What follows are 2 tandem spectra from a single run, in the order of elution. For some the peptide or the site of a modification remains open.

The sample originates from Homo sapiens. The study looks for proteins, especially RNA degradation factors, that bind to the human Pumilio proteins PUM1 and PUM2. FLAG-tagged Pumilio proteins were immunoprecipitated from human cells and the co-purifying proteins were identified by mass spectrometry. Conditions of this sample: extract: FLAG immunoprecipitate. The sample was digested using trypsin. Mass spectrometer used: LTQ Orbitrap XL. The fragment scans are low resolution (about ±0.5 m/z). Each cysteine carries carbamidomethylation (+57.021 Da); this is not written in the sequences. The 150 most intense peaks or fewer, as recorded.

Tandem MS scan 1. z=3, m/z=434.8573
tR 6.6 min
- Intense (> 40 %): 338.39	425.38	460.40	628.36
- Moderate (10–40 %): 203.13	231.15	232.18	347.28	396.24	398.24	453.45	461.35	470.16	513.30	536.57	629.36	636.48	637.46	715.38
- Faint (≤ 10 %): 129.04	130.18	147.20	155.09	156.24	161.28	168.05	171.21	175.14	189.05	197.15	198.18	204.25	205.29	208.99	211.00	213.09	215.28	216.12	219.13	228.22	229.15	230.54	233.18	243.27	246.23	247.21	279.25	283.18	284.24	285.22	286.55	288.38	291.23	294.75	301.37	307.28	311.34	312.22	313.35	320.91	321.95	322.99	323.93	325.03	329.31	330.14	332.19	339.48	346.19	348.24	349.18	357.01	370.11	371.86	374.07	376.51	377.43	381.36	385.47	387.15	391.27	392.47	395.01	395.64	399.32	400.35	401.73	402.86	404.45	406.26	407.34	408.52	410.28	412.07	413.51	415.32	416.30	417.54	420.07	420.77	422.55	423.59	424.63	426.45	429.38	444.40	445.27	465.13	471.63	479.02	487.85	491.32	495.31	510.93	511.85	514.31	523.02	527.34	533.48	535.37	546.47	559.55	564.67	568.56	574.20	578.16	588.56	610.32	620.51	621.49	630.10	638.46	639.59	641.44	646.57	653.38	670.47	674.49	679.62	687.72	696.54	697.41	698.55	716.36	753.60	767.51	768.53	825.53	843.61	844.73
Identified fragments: 175.14 -> y1 +R | 232.18 -> y2 +G | 398.24 -> y11+++ | 479.02 -> b9++ | 536.57 -> b10++ +N | 470.16 -> b9-H2O++
Plausible peptides:
1) (-17.03)-QGDDDDSKINGR, probability 0.85
Formula: C50H79N17O24
Calculated monoisotopic mass: 1301.5484 Da
Intensity explained: 10%
Backbone bonds with an ion: 4 of 11

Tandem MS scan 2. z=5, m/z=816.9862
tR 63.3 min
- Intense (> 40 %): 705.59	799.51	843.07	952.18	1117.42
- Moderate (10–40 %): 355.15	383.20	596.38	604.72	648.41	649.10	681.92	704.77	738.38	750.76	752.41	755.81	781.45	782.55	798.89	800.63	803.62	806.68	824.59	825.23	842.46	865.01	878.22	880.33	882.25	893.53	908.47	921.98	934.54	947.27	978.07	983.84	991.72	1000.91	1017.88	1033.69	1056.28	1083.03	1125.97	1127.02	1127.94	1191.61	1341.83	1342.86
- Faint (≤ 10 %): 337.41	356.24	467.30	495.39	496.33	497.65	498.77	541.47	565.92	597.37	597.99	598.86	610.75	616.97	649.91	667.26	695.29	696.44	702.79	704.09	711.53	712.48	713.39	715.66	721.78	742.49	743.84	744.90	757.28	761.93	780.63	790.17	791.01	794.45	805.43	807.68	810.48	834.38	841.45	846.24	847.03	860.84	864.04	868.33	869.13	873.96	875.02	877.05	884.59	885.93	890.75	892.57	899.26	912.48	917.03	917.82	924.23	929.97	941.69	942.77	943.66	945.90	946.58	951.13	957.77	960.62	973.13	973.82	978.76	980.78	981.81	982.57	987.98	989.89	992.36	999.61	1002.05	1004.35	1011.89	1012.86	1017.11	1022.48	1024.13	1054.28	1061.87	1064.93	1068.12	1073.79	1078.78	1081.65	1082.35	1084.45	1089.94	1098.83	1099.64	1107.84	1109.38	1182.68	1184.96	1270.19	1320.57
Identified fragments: no ion series assigned
Plausible peptides: none found